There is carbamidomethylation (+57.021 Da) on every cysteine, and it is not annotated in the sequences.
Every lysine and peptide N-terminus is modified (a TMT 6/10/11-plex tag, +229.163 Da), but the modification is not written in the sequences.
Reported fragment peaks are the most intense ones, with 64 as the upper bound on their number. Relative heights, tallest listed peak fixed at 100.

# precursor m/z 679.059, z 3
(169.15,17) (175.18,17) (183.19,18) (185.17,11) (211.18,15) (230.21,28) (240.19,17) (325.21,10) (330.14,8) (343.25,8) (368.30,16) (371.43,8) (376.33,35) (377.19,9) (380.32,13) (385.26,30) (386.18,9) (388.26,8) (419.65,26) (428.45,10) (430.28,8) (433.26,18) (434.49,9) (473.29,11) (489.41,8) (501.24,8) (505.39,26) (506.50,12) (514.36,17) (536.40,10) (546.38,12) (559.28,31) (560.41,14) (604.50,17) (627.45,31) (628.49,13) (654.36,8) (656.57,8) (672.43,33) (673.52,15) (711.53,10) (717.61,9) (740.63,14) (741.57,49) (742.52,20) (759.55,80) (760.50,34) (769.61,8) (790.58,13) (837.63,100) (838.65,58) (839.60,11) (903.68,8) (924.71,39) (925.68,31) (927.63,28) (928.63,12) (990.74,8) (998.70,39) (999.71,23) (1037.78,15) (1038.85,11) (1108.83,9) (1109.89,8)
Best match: AEELSPAALSPLLEPIR, probability 99%
Molecular formula: C89[13C]4H156N21[15N]O28
Explained intensity: 62%
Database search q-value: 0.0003
Source protein: Rho guanine nucleotide exchange factor 35 (ARHGEF35, A5YM69)
Protein positions: 441-457
Annotated peaks: 175.18 y1; 385.26 y3; 514.36 y4; 627.45 y5; 740.63 y6; 837.63 y7; 924.71 y8; 1037.78 y9; 1108.83 y10; 430.28 b2; 559.28 b3; 672.43 b4; 759.55 b5; 927.63 b7; 998.70 b8; 368.30 y3-NH3; 654.36 b4-H2O; 741.57 b5-H2O; 386.18 y3 M+1; 560.41 b3 M+1; 628.49 y5 M+1; 673.52 b4 M+1; 742.52 b5-H2O M+1; 760.50 b5 M+1; 838.65 y7 M+1; 928.63 b7 M+1; 999.71 b8 M+1; 1038.85 y9 M+1; 1109.89 y10 M+1

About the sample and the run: Species sampled: Homo sapiens. Digestion enzyme: trypsin. Peptides were fragmented with HCD and the spectra were recorded on Orbitrap Fusion. Fragment masses are of low resolution, good to about 0.5 m/z.